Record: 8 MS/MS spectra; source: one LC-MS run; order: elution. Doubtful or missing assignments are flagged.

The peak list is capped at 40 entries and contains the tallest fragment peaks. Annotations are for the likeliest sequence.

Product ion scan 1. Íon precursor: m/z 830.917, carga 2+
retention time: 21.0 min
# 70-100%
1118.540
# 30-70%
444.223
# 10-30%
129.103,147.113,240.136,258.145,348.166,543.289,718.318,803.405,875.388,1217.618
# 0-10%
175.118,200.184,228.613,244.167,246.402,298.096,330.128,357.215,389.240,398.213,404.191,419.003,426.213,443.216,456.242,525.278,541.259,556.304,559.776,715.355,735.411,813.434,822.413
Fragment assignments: y1-H2O 129.103, y1 147.113, b2-H2O 240.136, y2 244.167, b2 258.145, int. HC(cam) 298.096, y3 404.191, b3-H2O 426.213, b3 444.223, b4-H2O 525.278, y4 541.259, b4 543.289, y9(2+) 559.776, int. PEITHH 715.355, precursor-NH3(2+) 822.413, y9 1118.540, y10 1217.618
Best match: EKWVPEITHHC(cam)PK, 0.99

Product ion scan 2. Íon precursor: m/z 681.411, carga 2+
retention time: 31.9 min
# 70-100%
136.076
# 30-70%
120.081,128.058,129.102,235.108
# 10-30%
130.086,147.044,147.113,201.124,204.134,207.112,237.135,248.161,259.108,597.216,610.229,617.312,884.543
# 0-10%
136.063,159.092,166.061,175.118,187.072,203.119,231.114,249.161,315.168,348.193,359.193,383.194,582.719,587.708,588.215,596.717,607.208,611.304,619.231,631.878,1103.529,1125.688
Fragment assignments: y1-H2O 129.102, y1-NH3 130.086, y1 147.113, b2 237.135, y11(2+) 631.878, y8 884.543, y10 1125.688
Best match: VHIQPVITDLVK, 0.90

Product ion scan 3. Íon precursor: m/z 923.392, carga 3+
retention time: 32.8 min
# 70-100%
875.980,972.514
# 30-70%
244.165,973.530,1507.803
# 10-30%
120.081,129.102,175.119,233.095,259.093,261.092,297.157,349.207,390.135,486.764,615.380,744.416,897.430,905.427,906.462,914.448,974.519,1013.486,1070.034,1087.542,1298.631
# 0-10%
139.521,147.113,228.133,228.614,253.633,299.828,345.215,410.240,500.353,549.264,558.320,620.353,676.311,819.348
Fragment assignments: y1 175.119, a2 233.095, b2 261.092, b3 390.135, y8(2+) 486.764, y4 500.353, y5 615.380, y6 744.416, y8 972.514, y9 1087.542
Best match: MEEEEGAKGEDEEM(ox)ADPMEDVIIR, 0.90

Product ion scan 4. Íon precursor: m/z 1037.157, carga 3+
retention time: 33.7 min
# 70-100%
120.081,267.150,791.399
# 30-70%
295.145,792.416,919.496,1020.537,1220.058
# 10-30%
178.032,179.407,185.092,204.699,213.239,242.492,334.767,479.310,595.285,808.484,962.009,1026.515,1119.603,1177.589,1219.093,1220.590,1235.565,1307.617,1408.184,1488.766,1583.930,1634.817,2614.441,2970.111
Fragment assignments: F immonium 120.081, a2 267.150, b2 295.145, y6 595.285, y8 791.399, y9 919.496, y10 1020.537, y11 1119.603, y23(2+) 1177.589, y28(2+) 1408.184, y16 1634.817
Best match: FFTTGSDSESESSLSGEELVTKPVGGNYGK, 0.90

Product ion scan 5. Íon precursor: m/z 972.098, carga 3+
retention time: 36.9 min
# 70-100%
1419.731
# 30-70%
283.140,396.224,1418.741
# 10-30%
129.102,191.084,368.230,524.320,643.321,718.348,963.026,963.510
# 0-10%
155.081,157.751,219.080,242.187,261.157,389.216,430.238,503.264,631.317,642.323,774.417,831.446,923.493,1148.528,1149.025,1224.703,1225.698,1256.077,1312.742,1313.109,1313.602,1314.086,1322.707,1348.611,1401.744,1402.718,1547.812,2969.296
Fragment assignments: y1-H2O 129.102, b2-CH4SO 155.081, a2 191.084, b2 219.080, y18(2+) 1148.528, y18(2+) 13C 1149.025, y21(2+) 1313.109, y21(2+) 13C 1313.602, y22(2+) 1348.611
Best match: M(ox)AADDVEEYMIERPEPEFQDLNEK, 0.60

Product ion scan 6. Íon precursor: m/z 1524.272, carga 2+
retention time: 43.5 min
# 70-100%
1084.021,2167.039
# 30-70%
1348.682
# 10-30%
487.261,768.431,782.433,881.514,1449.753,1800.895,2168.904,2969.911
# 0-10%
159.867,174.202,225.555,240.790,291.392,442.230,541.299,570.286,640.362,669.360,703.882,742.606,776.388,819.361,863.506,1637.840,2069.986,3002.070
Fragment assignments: y5 487.261, b6 541.299, b7 640.362, b8 768.431, y8 776.388, b9-H2O 863.506, b9 881.514, y22(2+) 1084.021, y14 1348.682, y15 1449.753, y17 1637.840, y18 1800.895, y21 2069.986, y22 2167.039
Best match: VVLGDGVQLPPGDYSTTPGGTLFSTTPGGTR, 0.90

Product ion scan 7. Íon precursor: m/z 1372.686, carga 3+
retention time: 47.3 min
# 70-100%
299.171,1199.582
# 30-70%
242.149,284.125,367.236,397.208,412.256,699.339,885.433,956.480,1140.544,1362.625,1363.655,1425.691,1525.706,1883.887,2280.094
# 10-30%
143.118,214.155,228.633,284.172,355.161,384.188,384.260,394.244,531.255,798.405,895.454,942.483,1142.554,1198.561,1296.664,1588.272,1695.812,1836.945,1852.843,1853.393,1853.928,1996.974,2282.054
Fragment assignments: a2 214.155, b2 242.149, int. PAD 284.125, y2 284.172, b3 299.171, int. PEQ 355.161, int. PTAN 384.188, a4 384.260, b4-H2O 394.244, int. LPAD 397.208, b4 412.256, int. PTANF 531.255, y7 699.339, y8 798.405, y9 885.433, y10 956.480, y22(2+) 1140.544, y11 1142.554, y12 1199.582, b12 1296.664, y13 1362.625, y14 1525.706, y16 1695.812, b17 1836.945, y18 1883.887, y19 1996.974, y22 2280.094
Best match: QLGIPTANFPEQVVDNLPADISTGIYYGWASVGSGDVHK, 0.90

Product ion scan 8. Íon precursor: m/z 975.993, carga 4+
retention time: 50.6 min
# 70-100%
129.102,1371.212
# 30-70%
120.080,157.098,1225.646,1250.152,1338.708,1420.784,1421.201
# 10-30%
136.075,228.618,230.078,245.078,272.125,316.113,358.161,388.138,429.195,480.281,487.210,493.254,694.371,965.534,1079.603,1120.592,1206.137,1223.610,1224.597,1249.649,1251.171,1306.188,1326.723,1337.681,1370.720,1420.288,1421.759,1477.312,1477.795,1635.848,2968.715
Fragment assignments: F immonium 120.080, a2 129.102, Y immonium 136.075, b2 157.098, b3 272.125, int. ADE 316.113, int. DEL 358.161, y4 480.281, b5 487.210, y8 965.534, y20(2+) 1206.137, y21(2+) 1249.649, y22(2+) 1306.188, y11 1326.723, y23(2+) 1370.720
Best match: GVDNTFADELVELSTALEHQEYITFLEDLKSFVK, 0.90

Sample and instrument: The biological source of the sample is Homo sapiens. The sample: strain: A431; treatment: BH3-mimetic cocktail (ABT-737 plus S63845); dose: 2.5 µM ABT-737, 0.5 µM S63845. Proteins were subjected to digestion with trypsin. MS2 spectra: HCD, acquired on Orbitrap Eclipse.